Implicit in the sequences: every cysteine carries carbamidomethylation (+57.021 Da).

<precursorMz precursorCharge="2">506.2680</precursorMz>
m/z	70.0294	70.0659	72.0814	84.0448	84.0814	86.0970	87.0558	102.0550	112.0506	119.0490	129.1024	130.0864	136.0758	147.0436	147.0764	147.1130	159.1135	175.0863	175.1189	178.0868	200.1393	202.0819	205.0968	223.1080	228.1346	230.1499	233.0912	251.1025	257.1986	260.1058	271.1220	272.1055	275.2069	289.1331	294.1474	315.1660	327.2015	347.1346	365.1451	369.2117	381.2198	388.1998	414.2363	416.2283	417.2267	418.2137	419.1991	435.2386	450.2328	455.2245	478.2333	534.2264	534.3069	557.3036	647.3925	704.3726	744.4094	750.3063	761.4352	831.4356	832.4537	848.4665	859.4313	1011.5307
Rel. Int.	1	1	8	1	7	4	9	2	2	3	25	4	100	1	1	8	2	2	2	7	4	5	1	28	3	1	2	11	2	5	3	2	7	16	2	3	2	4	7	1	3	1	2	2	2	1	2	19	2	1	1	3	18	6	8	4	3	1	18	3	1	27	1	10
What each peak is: y1+ +K = 147.1130 | y2+ +K = 275.2069 | y3+ +C = 435.2386 | y4+ +V = 534.3069 | y5+ +L = 647.3925 | y6+ +N = 761.4352 | y6++ = 381.2198 | y7+ +S = 848.4665 | b2+ +YS = 251.1025 | b3+ +N = 365.1451 | b4+ +L = 478.2333 | y1-H2O+ = 129.1024 | y1-NH3+ = 130.0864 | y2-H2O+ = 257.1986 | y3-H2O+ = 417.2267 | y3-NH3+ = 418.2137 | y6-NH3+ = 744.4094 | y7-NH3+ = 831.4356 | y7-NH3++ = 416.2283 | b2-H2O+ = 233.0912 | b3-H2O+ = 347.1346 | a2+ = 223.1080 | a4+ = 450.2328 | p+ = 1011.5307 | internal NL-CO = 200.1393 | internal SN = 202.0819 | internal NL = 228.1346 | internal VC = 260.1058 | internal CK = 289.1331 | internal SNL = 315.1660 | internal NLV = 327.2015 | internal VCK = 388.1998 | internal SNLV = 414.2363 | imm. V = 72.0814 | imm. K-NH3 = 84.0814 | imm. L/I = 86.0970 | imm. N = 87.0558 | imm. Y = 136.0758
Ranked matches:
1. YSNLVCKK [high, 99%]
Modified residues: only the fixed ones; Formula: C44H74N12O13S; Theoretical neutral mass: 1010.5219 Da; Mass error: -0.4 ppm; Backbone bonds with an ion: 7 of 7; Species: Saccharomyces cerevisiae; Neutral mass: 1010.521 Da; Order taken from the database: none

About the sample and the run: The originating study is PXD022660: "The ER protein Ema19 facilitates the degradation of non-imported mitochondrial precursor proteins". The study covers Chlamydomonas reinhardtii and Saccharomyces cerevisiae. The study asks how the ER membrane protein Ema19 affects the fate of mitochondrial precursor proteins that fail to be imported in yeast. Proteolysis: trypsin. Source instrument: Q Exactive HF. Charge deconvolution was applied to those fragments whose charge was readable.